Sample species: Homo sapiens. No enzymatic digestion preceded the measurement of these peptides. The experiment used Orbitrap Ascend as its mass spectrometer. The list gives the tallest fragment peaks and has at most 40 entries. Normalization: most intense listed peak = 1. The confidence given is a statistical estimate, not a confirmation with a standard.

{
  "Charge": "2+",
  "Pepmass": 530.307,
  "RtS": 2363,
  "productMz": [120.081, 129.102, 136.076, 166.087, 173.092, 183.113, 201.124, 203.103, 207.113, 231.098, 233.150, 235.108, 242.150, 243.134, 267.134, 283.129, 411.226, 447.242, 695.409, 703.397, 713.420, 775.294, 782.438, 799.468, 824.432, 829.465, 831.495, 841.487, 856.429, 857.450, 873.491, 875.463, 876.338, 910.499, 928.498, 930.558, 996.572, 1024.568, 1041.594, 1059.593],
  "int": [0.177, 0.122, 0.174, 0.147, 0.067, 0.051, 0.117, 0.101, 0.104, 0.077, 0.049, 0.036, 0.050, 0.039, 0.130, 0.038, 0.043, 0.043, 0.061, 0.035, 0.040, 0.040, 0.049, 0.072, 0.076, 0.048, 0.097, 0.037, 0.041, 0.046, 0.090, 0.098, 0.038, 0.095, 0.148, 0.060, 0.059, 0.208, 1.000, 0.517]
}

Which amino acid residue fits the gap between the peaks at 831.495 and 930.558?
For a gap of 99.063, the match is valine (V), with residue mass 99.068.

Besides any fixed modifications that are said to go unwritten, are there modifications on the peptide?
No, none.

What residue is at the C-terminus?
Leucine or isoleucine (L/I).

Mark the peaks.
m/z 201.124: a2+
m/z 242.150: y2-H2O+
m/z 243.134: y2-NH3+
m/z 695.409: b6-H2O+
m/z 703.397: y6+
m/z 713.420: b6+
m/z 782.438: b7-H2O+
m/z 831.495: y7+
m/z 910.499: b8-H2O+
m/z 928.498: b8+
m/z 930.558: y8+

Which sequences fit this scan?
{"EVKKDLSQL": "secure"}

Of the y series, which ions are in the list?
y6, y7 and y8.

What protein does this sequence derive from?
Cell division cycle and apoptosis regulator protein 1 (CCAR1, Q8IX12), residues 1085 to 1093.